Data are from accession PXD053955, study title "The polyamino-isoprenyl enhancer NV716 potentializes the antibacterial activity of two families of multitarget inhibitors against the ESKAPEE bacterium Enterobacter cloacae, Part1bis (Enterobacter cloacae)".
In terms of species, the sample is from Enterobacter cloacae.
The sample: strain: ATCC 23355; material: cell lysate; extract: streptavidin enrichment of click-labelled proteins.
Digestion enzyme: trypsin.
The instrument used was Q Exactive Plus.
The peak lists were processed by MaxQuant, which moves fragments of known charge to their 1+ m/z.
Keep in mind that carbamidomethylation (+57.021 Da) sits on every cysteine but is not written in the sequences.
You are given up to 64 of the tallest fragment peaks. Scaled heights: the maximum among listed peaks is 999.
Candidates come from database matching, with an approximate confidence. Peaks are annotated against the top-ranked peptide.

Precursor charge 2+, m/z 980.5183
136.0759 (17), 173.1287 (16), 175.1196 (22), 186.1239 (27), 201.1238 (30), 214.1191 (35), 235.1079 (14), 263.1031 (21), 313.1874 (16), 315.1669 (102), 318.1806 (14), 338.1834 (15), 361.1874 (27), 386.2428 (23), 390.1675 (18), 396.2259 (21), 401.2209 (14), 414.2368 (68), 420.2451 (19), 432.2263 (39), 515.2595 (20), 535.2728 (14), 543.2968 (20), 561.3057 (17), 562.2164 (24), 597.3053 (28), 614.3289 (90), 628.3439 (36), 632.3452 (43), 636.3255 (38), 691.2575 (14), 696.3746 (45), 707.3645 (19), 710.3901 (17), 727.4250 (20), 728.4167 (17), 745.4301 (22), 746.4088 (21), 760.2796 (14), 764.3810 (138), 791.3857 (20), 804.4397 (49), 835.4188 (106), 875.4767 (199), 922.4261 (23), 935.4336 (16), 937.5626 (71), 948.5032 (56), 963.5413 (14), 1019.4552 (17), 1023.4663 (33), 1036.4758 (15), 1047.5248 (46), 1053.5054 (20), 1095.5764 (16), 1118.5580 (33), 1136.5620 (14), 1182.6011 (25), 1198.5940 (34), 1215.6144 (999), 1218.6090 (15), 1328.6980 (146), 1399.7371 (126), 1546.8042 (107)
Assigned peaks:
y1 +R 175.1196
y7 804.4397
y8 +A 875.4767
y10 +GD 1047.5248
y11 +A 1118.5580
y12 +P 1215.6144
y13 +L 1328.6980
y14 +A 1399.7371
y15 +F 1546.8042
b2 +TV 201.1238
b3 +N 315.1669
b4 +V 414.2368
b5 +F 561.3057
b6 +A 632.3452
b7 +L 745.4301
y10-H2O^2 515.2595
y12-NH3 1198.5940
b4-H2O 396.2259
b5-H2O 543.2968
b6-H2O 614.3289
a2 173.1287
a4 386.2428
int VN-CO 186.1239
int VN 214.1191
int VNV 313.1874
int VFA 318.1806
int NVF 361.1874
int NVFA 432.2263
Peptide call: TVNVFALPAGDAPAFNISR
Estimated confidence: very high, 99%
PTMs: none | Mass error: +0.3 ppm | Matched intensity: 70% | Observed mass: 1959.022 Da | Order taken from the database: T1-V2, G10-D11, P13-S18